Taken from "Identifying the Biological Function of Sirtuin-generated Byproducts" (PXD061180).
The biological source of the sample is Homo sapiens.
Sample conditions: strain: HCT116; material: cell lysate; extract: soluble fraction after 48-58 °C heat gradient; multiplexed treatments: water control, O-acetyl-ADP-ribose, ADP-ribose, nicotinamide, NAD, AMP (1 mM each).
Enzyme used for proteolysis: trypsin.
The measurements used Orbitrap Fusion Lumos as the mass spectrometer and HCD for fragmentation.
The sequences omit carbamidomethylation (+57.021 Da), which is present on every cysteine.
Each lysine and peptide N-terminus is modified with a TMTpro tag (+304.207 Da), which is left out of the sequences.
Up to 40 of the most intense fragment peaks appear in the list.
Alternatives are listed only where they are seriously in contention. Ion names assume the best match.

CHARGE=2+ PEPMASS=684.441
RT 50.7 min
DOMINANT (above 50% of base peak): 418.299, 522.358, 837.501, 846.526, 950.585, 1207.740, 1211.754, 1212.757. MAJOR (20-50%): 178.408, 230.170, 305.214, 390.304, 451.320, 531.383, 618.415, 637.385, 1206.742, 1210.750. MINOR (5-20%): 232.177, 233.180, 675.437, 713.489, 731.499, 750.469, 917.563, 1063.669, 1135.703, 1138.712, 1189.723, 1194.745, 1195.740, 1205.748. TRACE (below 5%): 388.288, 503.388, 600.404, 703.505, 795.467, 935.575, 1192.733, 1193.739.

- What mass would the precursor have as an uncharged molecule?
  The calculation (m/z − 1.00728) × 2 returns 1366.867 Da.

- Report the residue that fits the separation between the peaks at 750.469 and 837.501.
  It works out to 87.032, which fits serine (S) (residue mass 87.032).

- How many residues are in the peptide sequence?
  Its length is 7 residues.

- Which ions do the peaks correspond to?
  cleaved tag at 305.214, a1 at 390.304, b1 at 418.299, y1 at 451.320, a2 at 503.388, y2 at 522.358, b2 at 531.383, b3-18 at 600.404, b3 at 618.415, y3 at 637.385, parent-18^2 at 675.437, a4 at 703.505, b4-18 at 713.489, b4 at 731.499, y4 at 750.469, y5 at 837.501, b5 at 846.526, b6 at 917.563, y6 at 950.585

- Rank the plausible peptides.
  #1 IISLDAK, probability 99%

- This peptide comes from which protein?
  Bifunctional glutamate/proline--tRNA ligase (EPRS1, P07814), residues 587 to 593.

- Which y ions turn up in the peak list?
  y1, y2, y3, y4, y5 and y6.